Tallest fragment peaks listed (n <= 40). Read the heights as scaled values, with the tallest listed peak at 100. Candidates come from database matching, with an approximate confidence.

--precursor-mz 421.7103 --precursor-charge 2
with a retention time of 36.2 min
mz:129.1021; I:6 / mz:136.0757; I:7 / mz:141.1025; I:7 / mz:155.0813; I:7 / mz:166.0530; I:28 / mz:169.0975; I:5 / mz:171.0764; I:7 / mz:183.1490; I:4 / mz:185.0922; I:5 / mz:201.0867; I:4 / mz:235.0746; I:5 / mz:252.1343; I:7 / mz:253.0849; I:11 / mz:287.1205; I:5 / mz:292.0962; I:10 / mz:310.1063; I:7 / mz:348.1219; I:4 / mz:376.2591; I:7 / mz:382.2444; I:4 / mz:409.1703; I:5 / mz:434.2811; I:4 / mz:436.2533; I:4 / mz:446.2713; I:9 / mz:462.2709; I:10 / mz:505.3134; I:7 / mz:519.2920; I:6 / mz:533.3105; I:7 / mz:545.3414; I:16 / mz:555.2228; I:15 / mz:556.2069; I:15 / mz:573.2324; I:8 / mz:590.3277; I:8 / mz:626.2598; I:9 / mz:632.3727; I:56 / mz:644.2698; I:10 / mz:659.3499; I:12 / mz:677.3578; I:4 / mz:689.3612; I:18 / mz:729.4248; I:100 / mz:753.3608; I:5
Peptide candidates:
- APGPPLGSM[Oxidation] [very high, 99%]
Theoretical neutral mass: 841.4004 Da | Matched intensity: 30% | Bonds covered: 4 of 8 | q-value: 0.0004 | From protein: RNA-binding protein 42 (RBM42, Q9BTD8) | Residues: 213-221 | Organism: Homo sapiens | Neutral mass: 841.406 Da | Order taken from the database: A1-P2, G3-L6
Labelled peaks: {"166.0530": "y1", "659.3499": "b8-H2O", "253.0849": "y2", "462.2709": "int(PGPPL)", "292.0962": "y3-H2O", "590.3277": "b7", "533.3105": "b6", "505.3134": "a6", "141.1025": "a2", "252.1343": "int(PGP)", "310.1063": "y3", "519.2920": "int(PGPPLG)", "235.0746": "y2-H2O", "169.0975": "b2", "753.3608": "y8-H2O", "677.3578": "b8"}

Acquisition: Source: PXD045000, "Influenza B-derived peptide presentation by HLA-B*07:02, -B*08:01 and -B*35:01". Derived from Homo sapiens. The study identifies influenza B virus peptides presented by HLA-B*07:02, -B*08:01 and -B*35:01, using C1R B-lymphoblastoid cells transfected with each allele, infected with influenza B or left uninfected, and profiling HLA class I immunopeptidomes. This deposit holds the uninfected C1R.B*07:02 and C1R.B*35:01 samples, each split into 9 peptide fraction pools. Conditions of this sample: strain: C1R.B*35:01; material: B-lymphoblastoid cells; genotype: transfected with HLA-B*35:01; treatment: uninfected; extract: HLA class I peptides immunopurified with W6/32 antibody; fraction: pool 5. No protease was used to prepare these peptides. Measured on Q Exactive.